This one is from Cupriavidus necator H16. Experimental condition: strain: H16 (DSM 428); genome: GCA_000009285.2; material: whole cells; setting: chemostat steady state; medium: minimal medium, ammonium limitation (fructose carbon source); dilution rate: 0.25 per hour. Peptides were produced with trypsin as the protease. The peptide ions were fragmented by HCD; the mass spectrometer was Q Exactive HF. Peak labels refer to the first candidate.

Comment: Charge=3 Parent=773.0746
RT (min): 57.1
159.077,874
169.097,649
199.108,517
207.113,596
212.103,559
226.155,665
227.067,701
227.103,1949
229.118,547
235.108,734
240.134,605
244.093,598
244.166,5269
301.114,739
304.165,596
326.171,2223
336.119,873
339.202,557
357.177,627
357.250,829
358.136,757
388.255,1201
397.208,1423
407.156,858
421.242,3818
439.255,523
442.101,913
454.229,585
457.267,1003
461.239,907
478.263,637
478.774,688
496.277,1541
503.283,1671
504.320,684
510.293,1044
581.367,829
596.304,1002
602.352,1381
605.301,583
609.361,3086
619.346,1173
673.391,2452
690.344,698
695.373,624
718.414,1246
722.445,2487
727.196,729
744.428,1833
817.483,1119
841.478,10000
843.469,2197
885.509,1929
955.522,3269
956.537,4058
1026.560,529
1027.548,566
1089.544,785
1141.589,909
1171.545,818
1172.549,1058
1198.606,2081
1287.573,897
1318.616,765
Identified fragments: 388.255 y4; 503.283 y5; 602.352 y6; 673.391 y7; 744.428 y8; 841.478 y9; 421.242 y9++; 955.522 y10; 478.263 y10++; 1026.560 y11; 1141.589 y12; 1198.606 y13; 439.255 b4; 510.293 b5; 609.361 b6; 722.445 b7; 885.509 b8; 956.537 b9; 581.367 a6; 169.097 PA internal; 199.108 PE-CO internal; 207.113 YA-CO internal; 212.103 NP internal; 227.103 PE internal; 229.118 EV internal; 235.108 YA internal; 240.134 PAA internal; 244.093 GN(+0.98)A internal; 301.114 N(+0.98)AN internal; 326.171 PEV internal; 336.119 YGN(+0.98) internal; 339.202 PAAV internal; 357.177 AAVD internal; 358.136 GN(+0.98)AN internal; 397.208 PEVA internal; 407.156 AYGN(+0.98) internal; 454.229 PAAVD internal; 496.277 PEVAV internal
Candidate: LPEVAVLYAYGN(+0.98)ANPAAVDAAVK - near certain
Calculated mass: 2316.2002 Da
Intensity explained: 69%
Protein: Asparaginase (ansA, Q0KAG0)
Protein positions: 259-281